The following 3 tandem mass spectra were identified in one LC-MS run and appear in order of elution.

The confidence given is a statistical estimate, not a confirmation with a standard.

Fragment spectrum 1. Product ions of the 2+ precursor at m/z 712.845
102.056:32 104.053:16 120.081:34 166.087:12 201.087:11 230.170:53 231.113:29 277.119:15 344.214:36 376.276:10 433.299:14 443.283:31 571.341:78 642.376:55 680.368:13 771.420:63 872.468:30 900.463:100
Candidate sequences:
#1 (tmt)-NVQAEEMVEF	99%
Monoisotopic mass: 1423.6856 Da | Protein match: ATP synthase subunit alpha (atp5fa1, Q08BA1) | Organism: Danio rerio
Fragment matches: 166.087 -> y1, 344.214 -> b1, 443.283 -> b2, 571.341 -> b3, 642.376 -> b4, 771.420 -> b5, 900.463 -> b6, 277.119 -> y2-H2O, 872.468 -> a6, 201.087 -> internal AE, 102.056 -> immonium E, 104.053 -> immonium M, 120.081 -> immonium F, 230.170 -> tag ion

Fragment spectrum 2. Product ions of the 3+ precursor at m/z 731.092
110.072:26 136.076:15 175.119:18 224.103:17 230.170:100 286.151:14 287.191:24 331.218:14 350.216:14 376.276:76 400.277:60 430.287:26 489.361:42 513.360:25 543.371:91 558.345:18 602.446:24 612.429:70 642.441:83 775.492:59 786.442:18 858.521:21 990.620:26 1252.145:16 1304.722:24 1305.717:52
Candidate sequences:
#1 (tmt)-TVIVTDSQQPGSFLLK(tmt)	99%
Monoisotopic mass: 2190.2666 Da | Protein match: Medium-chain acyl-CoA ligase ACSF2, mitochondrial (acsf2, Q0P4F7) | Organism: Danio rerio
Fragment matches: 376.276 -> y1, 489.361 -> y2, 602.446 -> y3, 990.620 -> y7, 331.218 -> b1, 430.287 -> b2, 543.371 -> b3, 642.441 -> b4, 858.521 -> b6, 230.170 -> tag ion

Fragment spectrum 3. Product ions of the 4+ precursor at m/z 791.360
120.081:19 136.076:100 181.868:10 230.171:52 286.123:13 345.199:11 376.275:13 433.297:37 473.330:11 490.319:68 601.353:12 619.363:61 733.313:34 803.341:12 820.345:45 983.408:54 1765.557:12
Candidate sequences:
#1 (tmt)-DC(cam)NNSYPGMITDTMFC(cam)AGYLEGGK(tmt) picked at isotope +3	90%
Monoisotopic mass: 3158.4223 Da | Protein match: trypsin (prss59.1, F1R894) | Organism: Danio rerio
Fragment matches: 376.275 -> y1, 433.297 -> y2, 490.319 -> y3, 619.363 -> y4, 345.199 -> b1, 733.313 -> b4, 820.345 -> b5, 983.408 -> b6, 601.353 -> y4-H2O, 286.123 -> internal PGM, 120.081 -> immonium F, 136.076 -> immonium Y, 230.171 -> tag ion

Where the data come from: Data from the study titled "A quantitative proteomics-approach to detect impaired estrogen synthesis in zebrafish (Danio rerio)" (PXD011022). The sample under study is from Danio rerio. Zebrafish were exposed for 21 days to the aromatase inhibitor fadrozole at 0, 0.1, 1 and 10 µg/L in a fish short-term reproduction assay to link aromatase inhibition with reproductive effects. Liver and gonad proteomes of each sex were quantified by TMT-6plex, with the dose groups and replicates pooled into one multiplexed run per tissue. The sample: material: liver; time: 21 days exposure. Digest: trypsin. The mass spectrometer was Q Exactive.